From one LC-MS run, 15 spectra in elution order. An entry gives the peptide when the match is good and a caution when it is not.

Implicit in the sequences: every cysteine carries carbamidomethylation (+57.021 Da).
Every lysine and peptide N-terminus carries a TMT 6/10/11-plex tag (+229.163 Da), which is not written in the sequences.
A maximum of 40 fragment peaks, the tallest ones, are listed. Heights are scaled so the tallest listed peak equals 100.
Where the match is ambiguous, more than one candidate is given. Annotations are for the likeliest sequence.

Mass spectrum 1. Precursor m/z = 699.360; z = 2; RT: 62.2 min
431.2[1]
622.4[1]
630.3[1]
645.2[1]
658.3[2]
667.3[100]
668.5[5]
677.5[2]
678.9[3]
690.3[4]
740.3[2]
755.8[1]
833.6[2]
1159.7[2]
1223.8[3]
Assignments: y7 833.6 | b9 1223.8 | precursor-18^2 690.3
Suggested sequence: SM(ox)TEITSIDR
Conf.: 60%
Alternative assignments: none

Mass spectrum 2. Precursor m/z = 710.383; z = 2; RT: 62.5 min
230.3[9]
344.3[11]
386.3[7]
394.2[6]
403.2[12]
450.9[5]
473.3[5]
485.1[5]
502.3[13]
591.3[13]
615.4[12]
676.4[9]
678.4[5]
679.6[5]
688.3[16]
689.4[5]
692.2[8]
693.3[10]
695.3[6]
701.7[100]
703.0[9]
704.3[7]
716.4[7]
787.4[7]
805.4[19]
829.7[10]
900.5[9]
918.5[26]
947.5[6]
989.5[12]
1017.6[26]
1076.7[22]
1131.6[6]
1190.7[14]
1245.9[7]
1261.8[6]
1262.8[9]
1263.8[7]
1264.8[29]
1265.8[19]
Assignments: y3 403.2 | y4 502.3 | y5 615.4 | y6 716.4 | y7 829.7 | y8 989.5 | y9 1076.7 | b1 344.3 | b3 591.3 | b4 704.3 | b5 805.4 | b6 918.5 | b7 1017.6 | b8 1131.6 | b9 1245.9 | y3-17 386.3 | y4-17 485.1 | b5-18 787.4 | b6-18 900.5 | a4 676.4 | precursor-18^2 701.7
Suggested sequence: NSCITIVNNR
Conf.: 99%
Alternative assignments: none

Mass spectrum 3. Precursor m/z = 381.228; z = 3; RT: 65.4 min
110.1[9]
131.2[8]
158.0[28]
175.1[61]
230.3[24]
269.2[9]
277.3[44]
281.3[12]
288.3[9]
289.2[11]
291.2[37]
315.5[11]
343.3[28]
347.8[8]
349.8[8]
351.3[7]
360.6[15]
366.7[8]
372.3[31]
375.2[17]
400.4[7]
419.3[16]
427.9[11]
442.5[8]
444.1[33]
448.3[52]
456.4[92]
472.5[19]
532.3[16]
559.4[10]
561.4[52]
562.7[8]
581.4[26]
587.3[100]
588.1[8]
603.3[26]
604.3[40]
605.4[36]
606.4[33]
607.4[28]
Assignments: y1 175.1 | y2 288.3 | y3 448.3 | y4 561.4 | y4^2 281.3 | y5^2 349.8 | y6^2 400.4 | b1 343.3 | b3 581.4 | b3^2 291.2 | b4^2 347.8 | b5^2 427.9 | precursor-18^3 375.2 | Imm-H 110.1
Suggested sequence: LTHLCLR
Conf.: 99%
Alternative assignments: none

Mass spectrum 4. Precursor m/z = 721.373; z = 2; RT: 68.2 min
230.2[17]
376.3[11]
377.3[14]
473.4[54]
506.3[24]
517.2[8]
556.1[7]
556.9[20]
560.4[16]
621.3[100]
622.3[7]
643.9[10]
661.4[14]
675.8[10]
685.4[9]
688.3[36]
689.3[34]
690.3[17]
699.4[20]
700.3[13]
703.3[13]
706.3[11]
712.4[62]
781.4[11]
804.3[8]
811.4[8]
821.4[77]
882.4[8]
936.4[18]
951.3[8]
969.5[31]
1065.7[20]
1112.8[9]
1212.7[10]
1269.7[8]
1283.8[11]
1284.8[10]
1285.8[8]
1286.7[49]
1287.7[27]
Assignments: y1 376.3 | y2 473.4 | y3 560.4 | y4 661.4 | y5 821.4 | y6 936.4 | y7 1065.7 | b1 377.3 | b2 506.3 | b3 621.3 | b4 781.4 | b5 882.4 | b6 969.5 | b6-18 951.3 | precursor-18^2 712.4 | b3 isotope 622.3
Suggested sequence: FEDCTSPK
Conf.: 99%
Alternative assignments: none

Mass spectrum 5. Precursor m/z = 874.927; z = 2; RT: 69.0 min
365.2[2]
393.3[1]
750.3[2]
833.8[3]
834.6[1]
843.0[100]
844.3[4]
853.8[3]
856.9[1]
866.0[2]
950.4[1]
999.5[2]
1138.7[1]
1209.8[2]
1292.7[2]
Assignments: y7 750.3 | b1 393.3 | b7 999.5 | a1 365.2 | precursor-18^2 866.0
Suggested sequence: YM(ox)ASTAENGALYGR
Conf.: 90%
Alternative assignments: none

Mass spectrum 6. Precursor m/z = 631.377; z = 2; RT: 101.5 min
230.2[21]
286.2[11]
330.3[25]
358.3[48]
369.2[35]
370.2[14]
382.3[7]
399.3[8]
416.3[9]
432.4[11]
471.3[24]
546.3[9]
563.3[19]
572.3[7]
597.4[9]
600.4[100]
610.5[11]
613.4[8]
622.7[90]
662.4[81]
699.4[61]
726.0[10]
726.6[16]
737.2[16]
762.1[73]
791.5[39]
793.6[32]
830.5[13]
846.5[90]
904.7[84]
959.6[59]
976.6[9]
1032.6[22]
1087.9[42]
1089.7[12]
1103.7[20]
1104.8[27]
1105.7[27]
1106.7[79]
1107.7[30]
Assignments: y3 416.3 | y4 563.3 | y5 662.4 | y6 791.5 | y7 904.7 | b1 358.3 | b2 471.3 | b3 600.4 | b4 699.4 | b5 846.5 | b6 959.6 | y2-17 286.2 | y3-17 399.3 | y4-17 546.3 | a1 330.3 | a3 572.3 | precursor-18^2 622.7
Suggested sequence: QLEVFLQR
Conf.: 99%
Alternative assignments: none

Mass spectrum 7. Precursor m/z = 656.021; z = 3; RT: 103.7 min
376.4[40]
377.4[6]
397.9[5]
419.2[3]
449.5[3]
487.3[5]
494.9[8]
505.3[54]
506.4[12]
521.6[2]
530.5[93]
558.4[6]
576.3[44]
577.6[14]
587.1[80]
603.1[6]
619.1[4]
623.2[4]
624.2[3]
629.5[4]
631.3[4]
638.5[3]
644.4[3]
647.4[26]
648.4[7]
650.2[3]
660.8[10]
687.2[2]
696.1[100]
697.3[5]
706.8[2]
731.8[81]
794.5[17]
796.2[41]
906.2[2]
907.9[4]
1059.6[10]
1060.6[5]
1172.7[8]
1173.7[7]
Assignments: y1 376.4 | y2 505.3 | y3 576.3 | y4 647.4 | y5 794.5 | y5^2 397.9 | b6^2 494.9 | b7 1059.6 | b7^2 530.5 | b8 1172.7 | b8^2 587.1 | b9^2 660.8 | b10^2 696.1 | b11^2 731.8 | b12^2 796.2 | y2-18 487.3 | y3-18 558.4 | y4-18 629.5 | precursor-18^3 650.2 | y1 isotope 377.4 | y2 isotope 506.4 | y4 isotope 648.4 | b7 isotope 1060.6 | b8 isotope 1173.7
Suggested sequence: NLQDCQALFAAEK
Conf.: 99%
Alternative assignments: none

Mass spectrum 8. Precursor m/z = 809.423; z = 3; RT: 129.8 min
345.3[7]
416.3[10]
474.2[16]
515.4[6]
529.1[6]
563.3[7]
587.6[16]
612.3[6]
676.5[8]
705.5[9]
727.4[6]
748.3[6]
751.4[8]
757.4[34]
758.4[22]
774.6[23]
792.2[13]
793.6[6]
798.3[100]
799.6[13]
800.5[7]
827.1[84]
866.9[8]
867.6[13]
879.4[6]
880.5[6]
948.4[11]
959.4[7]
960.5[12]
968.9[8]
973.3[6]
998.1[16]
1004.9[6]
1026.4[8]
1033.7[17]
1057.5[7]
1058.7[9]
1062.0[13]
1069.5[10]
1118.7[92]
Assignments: y5 563.3 | y7 751.4 | y8 879.4 | b8^2 587.6 | b11^2 774.6 | b13^2 866.9 | b16^2 1004.9 | y18-18^2 1033.7 | b7-17 1057.5
Suggested sequence: IPNYQTQVFQVQGMGSFPR
Conf.: 60%
Alternative assignments: none

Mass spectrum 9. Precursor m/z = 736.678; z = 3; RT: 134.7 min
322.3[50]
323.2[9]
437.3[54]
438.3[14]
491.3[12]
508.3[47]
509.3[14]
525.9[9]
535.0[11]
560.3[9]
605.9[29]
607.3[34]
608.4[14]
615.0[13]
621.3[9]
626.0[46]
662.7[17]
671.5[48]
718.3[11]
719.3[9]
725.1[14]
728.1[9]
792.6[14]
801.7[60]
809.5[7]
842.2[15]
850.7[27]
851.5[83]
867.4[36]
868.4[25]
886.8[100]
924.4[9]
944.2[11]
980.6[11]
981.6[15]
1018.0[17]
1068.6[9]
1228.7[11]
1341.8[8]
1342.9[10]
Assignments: y2 322.3 | y3 437.3 | y4 508.3 | y5 607.3 | y7 867.4 | y8 980.6 | b3 621.3 | b5 809.5 | b7 981.6 | b8 1068.6 | b8^2 535.0 | b9 1228.7 | b9^2 615.0 | b10 1341.8 | b10^2 671.5 | b12^2 801.7 | b14^2 886.8 | b15^2 944.2 | b8-18^2 525.9 | b10-18^2 662.7 | b11-18^2 728.1 | b12-18^2 792.6 | b13-18^2 842.2 | b9-18^2 or y10-17^2 605.9 | b6 or y16-18^2 924.4 | y3 isotope 438.3 | y4 isotope 509.3 | y5 isotope 608.4 | y7 isotope 868.4
Suggested sequence: LYDSTDGSCLMEVADFR
Conf.: 99%
Alternative assignments: none

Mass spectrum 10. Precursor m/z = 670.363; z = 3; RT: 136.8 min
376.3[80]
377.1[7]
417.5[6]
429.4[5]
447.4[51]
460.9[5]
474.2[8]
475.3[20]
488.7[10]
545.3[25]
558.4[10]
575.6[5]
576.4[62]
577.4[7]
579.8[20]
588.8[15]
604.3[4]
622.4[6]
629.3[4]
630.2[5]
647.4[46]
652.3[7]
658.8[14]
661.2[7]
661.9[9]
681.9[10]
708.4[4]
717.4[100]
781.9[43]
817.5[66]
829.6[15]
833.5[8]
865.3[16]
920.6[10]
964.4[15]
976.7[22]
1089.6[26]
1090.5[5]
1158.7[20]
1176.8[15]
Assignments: y1 376.3 | y2 447.4 | y3 576.4 | y4 647.4 | y5 833.5 | y5^2 417.5 | y6 920.6 | y6^2 460.9 | b6 829.6 | b7 976.7 | b7^2 488.7 | b8 1089.6 | b8^2 545.3 | b9 1176.8 | b9^2 588.8 | b10^2 681.9 | b11^2 717.4 | b12^2 781.9 | b13^2 817.5 | y2-18 429.4 | y3-18 558.4 | b9-18 1158.7 | b9-18^2 579.8 | b11-18^2 708.4 | y1 isotope 377.1 | y3 isotope 577.4 | b8 isotope 1090.5
Suggested sequence: LGDQDAFISWAEAK
Conf.: 99%
Alternative assignments: none

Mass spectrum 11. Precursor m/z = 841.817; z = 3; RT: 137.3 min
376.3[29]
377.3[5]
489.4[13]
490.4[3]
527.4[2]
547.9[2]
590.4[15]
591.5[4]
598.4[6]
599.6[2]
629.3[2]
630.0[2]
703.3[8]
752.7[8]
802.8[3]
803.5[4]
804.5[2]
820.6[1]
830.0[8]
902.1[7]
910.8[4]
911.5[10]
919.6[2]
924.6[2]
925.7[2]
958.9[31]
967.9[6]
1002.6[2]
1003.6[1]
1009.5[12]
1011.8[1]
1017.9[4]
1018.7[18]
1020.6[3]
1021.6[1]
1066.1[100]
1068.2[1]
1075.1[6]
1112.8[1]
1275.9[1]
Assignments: y1 376.3 | y2 489.4 | y3 590.4 | y6 919.6 | y7 1020.6 | b3 527.4 | b4 598.4 | b8 924.6 | b13^2 752.7 | b16^2 911.5 | y7-18 1002.6 | b11-18^2 629.3 | b16-18^2 902.1 | b17-18^2 958.9 | b18-18^2 or b18-17^2 1009.5 | y1 isotope 377.3 | y2 isotope 490.4 | y3 isotope 591.5 | b4 isotope 599.6 | y7-18 isotope 1003.6 | y7 isotope 1021.6
Suggested sequence: LALAPTGASTYEVTDTLTIK
Conf.: 99%
Alternative assignments: none

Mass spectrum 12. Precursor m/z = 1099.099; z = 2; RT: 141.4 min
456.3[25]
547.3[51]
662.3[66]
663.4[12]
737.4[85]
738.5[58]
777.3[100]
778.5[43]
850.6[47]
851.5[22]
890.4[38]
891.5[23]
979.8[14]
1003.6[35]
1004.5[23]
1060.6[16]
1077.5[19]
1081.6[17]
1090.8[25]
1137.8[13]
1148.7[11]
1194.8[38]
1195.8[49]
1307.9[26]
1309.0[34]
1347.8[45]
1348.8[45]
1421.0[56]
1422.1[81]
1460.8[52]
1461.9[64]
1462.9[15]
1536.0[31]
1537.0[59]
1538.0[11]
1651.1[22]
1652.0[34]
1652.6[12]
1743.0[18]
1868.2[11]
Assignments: y4 456.3 | y7 737.4 | y8 850.6 | y9 979.8 | y11 1137.8 | y12 1194.8 | y13 1307.9 | y14 1421.0 | y15 1536.0 | y16 1651.1 | b3 547.3 | b4 662.3 | b5 777.3 | b6 890.4 | b7 1003.6 | b8 1060.6 | b11 1347.8 | b12 1460.8 | b4 isotope 663.4 | b5 isotope 778.5 | y8 isotope 851.5 | b6 isotope 891.5 | b7 isotope 1004.5 | b11 isotope 1348.8
Suggested sequence: TTDDDILGSAEIPLAPIAR
Conf.: 99%
Alternative assignments: none

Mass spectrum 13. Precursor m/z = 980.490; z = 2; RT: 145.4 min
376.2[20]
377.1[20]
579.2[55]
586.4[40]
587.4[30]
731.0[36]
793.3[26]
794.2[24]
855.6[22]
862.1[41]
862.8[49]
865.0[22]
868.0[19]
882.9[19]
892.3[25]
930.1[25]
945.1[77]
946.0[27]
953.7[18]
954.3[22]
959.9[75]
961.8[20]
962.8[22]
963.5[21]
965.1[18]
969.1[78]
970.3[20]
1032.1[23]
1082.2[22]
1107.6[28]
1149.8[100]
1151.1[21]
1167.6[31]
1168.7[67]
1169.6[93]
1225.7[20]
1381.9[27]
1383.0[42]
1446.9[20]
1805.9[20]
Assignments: y10 1167.6 | y12 1381.9 | b3 579.2 | b5 793.3
Suggested sequence: FSDVDLAEMAYNSIR
Conf.: 60%
Alternative assignments: none

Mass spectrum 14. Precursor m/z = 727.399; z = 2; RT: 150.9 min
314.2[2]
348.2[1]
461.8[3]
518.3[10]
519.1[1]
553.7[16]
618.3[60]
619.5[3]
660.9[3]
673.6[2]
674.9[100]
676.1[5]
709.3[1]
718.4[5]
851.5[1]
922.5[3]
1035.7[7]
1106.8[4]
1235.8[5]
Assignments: y3 348.2 | b5 851.5 | b6 922.5 | b7 1035.7 | b8 1106.8 | b9 1235.8 | precursor-18^2 718.4
Suggested sequence: FFAQQALAEIS
Conf.: 90%
Alternative assignments: none

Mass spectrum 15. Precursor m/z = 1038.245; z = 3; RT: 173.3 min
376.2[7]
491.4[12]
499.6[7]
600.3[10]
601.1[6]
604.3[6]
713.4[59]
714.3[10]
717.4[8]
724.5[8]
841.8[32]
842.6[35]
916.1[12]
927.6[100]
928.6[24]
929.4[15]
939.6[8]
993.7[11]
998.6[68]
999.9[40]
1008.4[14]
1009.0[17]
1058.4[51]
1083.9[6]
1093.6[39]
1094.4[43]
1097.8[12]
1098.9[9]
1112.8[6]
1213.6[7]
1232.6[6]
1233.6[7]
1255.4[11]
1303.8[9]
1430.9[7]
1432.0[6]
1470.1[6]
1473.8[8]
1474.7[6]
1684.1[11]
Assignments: y1 376.2 | y2 491.4 | y3 604.3 | y4 717.4 | y6 927.6 | y7 998.6 | y8 1097.8 | y11 1430.9 | b4 600.3 | b5 713.4 | b7 939.6 | b14^2 841.8 | b17^2 1008.4 | b18^2 1058.4 | b22^2 1255.4 | b19^2 or b9-18 1093.6 | b5 isotope 714.3 | y6 isotope 928.6 | y8 isotope 1098.9 | y11 isotope 1432.0
Suggested sequence: VEAALPETATQENVFDAVAPLLIDK
Conf.: 99%
Alternative assignments: none

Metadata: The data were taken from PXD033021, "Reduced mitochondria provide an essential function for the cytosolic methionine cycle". The sample was sourced from Paratrimastix pyriformis. Differential centrifugation fractions (9 pellets plus cytosol); SP3 trypsin digestion; TMT10plex labelling; pooled and high-pH reversed-phase fractionated into 8 fractions; nanoLC on 50 cm EASY-Spray column, Orbitrap Fusion SPS-MS3. Digestion protease: trypsin. Setup: Orbitrap Fusion, CID. Fragment m/z values are accurate only to about 0.5.